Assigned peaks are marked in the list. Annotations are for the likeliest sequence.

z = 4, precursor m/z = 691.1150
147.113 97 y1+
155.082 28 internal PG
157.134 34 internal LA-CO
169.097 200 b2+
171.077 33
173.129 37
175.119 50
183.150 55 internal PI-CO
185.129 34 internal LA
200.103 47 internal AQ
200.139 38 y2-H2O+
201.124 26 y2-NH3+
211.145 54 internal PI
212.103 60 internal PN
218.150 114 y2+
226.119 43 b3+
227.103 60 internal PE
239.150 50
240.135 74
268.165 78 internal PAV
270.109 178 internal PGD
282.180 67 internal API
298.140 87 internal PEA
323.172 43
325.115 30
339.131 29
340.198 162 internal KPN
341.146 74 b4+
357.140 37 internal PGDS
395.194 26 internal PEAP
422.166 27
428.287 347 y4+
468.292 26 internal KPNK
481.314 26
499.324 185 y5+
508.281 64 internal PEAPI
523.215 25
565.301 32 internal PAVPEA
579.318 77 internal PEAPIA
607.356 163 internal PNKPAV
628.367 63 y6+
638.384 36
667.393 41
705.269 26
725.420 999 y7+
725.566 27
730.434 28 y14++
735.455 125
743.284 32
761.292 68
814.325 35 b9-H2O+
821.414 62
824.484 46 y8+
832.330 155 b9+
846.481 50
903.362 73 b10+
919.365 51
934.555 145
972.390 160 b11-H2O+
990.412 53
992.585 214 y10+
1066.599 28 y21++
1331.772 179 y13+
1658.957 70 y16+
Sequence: APGDSTTSDASLAQKPNKPAVPEAPIAK
Est. probability: 0.99
Mods: none; Molecular formula: C119H197N33O42; Calculated mass: 2760.4294 Da; Precursor mass error: +0.5 ppm; Protein match: Retinoic acid-induced protein 1 (RAI1, Q7Z5J4); Location: 961-988; Order not shown by the fragments: A1-P2, S5-T7, S8-D9, S11-L12, A13-Q14, P16-K18, P19-A20, P25-I26

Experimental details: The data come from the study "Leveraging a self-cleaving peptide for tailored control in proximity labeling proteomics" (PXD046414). organism=Homo sapiens. Proteins were proteolysed with trypsin. Instrument of acquisition: Q Exactive HF. Fragments with a clear isotope pattern were recalculated as singly charged ions.